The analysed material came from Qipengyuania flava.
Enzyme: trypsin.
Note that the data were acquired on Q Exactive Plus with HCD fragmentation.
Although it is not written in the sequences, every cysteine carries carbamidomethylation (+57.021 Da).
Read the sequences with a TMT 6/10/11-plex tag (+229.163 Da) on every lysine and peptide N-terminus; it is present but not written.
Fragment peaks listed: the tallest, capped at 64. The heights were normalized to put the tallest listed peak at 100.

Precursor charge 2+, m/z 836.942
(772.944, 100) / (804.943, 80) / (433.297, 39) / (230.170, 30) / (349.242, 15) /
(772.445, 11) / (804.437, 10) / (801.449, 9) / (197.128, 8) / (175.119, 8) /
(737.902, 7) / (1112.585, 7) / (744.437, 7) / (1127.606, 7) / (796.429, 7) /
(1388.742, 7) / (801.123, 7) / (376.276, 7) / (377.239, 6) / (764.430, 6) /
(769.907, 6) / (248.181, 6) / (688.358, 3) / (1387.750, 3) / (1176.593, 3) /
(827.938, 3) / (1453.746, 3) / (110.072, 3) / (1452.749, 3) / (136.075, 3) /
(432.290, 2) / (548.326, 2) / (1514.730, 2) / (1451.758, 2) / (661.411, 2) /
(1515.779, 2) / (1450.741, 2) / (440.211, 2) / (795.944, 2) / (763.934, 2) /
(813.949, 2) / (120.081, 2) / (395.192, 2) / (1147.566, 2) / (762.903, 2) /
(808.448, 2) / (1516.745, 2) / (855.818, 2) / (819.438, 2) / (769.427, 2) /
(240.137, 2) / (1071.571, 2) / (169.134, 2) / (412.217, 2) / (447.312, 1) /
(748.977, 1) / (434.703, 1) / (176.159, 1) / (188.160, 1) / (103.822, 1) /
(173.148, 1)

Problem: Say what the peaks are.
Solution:
y1 +K: 376.28
y2 +G: 433.30
y3 +D: 548.33
y4 +L: 661.41
y5 +M[Oxidation]: 808.45
b1 +F: 377.24
b5-CH4SO: 801.45
b8-CH4SO: 1176.59
a1: 349.24
precursor-CH4SO++: 804.94
precursor-H2O++: 827.94
immonium F: 120.08
whole tag: 230.17

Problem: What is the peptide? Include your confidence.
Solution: FM[Oxidation]NNLM[Oxidation]LDGK
Est. probability: 99%

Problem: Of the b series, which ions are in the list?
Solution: b1.